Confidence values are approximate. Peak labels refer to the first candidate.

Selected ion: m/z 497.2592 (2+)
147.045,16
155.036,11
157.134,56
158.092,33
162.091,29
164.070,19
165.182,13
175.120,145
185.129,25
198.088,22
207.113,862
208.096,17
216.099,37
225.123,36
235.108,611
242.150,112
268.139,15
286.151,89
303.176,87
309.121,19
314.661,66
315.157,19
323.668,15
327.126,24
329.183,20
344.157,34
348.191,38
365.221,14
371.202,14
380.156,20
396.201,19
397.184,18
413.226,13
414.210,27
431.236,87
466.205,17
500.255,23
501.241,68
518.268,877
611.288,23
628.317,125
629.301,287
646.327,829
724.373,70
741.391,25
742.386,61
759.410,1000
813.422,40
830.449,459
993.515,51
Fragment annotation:
157.134  internal-AL-CO
158.092  y1-NH3
175.120  y1
185.129  internal-AL
198.088  internal-QS-H2O
207.113  a2
216.099  internal-QS
235.108  b2
242.150  internal-LQ
286.151  y2-NH3
303.176  y2
314.661  y5-H2O²⁺
315.157  y5-NH3²⁺
323.668  y5²⁺
329.183  internal-LQS
344.157  internal-QSQ
348.191  b3
371.202  y6-H2O²⁺
413.226  y3-H2O
414.210  y3-NH3
431.236  y3
500.255  y4-H2O
501.241  y4-NH3
518.268  y4
628.317  y5-H2O
629.301  y5-NH3
646.327  y5
742.386  y6-NH3
759.410  y6
813.422  y7-NH3
830.449  y7
993.515  parent
Best match: YALQSQQR (confidence 0.99)
Explained intensity: 94%
Backbone bonds with an ion: 7 of 7
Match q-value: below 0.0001
Protein match: 3-ketoacyl-CoA thiolase, mitochondrial (ACAA2, P42765)
Residues: 182-189
Organism: Homo sapiens
Precursor neutral mass: 992.504 Da
Residues whose order the peaks leave open: none

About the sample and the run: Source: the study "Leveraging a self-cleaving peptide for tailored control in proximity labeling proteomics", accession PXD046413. The sample material stems from Homo sapiens. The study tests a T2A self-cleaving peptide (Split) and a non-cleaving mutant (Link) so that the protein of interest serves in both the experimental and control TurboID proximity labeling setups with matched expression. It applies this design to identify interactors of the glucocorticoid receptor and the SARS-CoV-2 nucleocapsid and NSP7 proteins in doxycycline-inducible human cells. Recorded for this sample: material: cells; extract: streptavidin pull-down of biotinylated proteins. Protein digestion was performed with trypsin. Instrument | Q Exactive HF. Charge deconvolution was applied to those fragments whose charge was readable.